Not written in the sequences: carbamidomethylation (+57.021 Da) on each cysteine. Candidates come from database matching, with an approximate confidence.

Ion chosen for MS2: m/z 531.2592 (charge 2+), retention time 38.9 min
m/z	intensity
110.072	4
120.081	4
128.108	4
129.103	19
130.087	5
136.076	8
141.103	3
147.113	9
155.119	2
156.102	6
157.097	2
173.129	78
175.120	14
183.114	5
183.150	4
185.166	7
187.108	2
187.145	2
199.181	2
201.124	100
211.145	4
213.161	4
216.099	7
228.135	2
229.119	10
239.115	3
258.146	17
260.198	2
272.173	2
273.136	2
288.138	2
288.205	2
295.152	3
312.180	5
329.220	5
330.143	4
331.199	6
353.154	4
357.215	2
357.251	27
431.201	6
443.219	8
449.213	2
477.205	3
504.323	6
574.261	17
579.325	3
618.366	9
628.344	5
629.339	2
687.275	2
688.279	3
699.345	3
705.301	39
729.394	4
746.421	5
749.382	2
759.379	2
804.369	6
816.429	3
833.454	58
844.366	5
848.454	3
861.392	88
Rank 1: TVGVMMMHR
Posterior probability: 99%
Calculated mass: 1060.4980 Da
Explained intensity: 63%
Backbone bonds with an ion: 7 of 8
Protein: Serpin H1 (SERPINH1, P50454)
Location: 231-239
Assigned peaks:
110.072	4	H immonium
120.081	4	?
128.108	4	?
129.103	19	VG-CO internal
130.087	5	?
136.076	8	?
141.103	3	?
147.113	9	?
155.119	2	?
156.102	6	?
157.097	2	VG internal
173.129	78	a2
175.120	14	y1
183.114	5	b2-H2O
183.150	4	?
185.166	7	?
187.108	2	?
187.145	2	?
199.181	2	?
201.124	100	b2
211.145	4	?
213.161	4	?
216.099	7	?
228.135	2	?
229.119	10	?
239.115	3	?
258.146	17	b3
260.198	2	?
272.173	2	?
273.136	2	?
288.138	2	GVM internal
288.205	2	?
295.152	3	y2-NH3
312.180	5	y2
329.220	5	a4
330.143	4	?
331.199	6	?
353.154	4	y5^2+
357.215	2	b4
357.251	27	?
431.201	6	y7^2+
443.219	8	y3
449.213	2	?
477.205	3	?
504.323	6	?
574.261	17	y4
579.325	3	?
618.366	9	?
628.344	5	?
629.339	2	?
687.275	2	?
688.279	3	y5-NH3
699.345	3	?
705.301	39	y5
729.394	4	?
746.421	5	?
749.382	2	?
759.379	2	?
804.369	6	y6
816.429	3	?
833.454	58	?
844.366	5	y7-NH3
848.454	3	?
861.392	88	y7

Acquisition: The biological source of the sample is Homo sapiens. Precursor fragmentation: HCD.